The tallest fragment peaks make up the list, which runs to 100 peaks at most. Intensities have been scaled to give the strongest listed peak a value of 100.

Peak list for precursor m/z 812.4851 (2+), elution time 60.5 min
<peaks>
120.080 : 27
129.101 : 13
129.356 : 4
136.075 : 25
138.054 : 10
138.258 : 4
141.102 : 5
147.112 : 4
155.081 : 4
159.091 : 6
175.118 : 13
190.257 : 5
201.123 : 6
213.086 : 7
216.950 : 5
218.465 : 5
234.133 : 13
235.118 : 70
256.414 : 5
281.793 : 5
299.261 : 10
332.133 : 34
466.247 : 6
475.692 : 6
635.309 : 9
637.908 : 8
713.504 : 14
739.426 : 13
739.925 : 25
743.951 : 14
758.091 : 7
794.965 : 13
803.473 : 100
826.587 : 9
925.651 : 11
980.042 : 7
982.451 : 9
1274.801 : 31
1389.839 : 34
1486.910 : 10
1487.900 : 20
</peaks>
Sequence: HPDYSVVLLLRLAK
Posterior probability: 99%
Modifications: none
Intensity explained: 63%
Bonds covered: 7 of 13
Source protein: Albumin (ALB, P02768)
Residues: 362-375
Residues the ladder does not order: Y4-V6, L9-A13
What each peak is:
m/z 129.101: y1-H2O+
m/z 136.075: immonium Y
m/z 147.112: y1+
m/z 201.123: y2-NH3+
m/z 213.086: internal PD
m/z 235.118: b2+
m/z 332.133: b3-H2O+
m/z 637.908: y11++
m/z 713.504: y6+
m/z 739.426: b13++
m/z 743.951: y13++
m/z 803.473: prec-H2O++
m/z 826.587: y7+
m/z 925.651: y8+
m/z 1274.801: y11+
m/z 1389.839: y12+

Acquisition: This one is from Homo sapiens. Sample details: material: urine; method: MStern blot, Q Exactive, 75 min gradient, DDA. The sample was digested using trypsin. How were the ions fragmented? By HCD.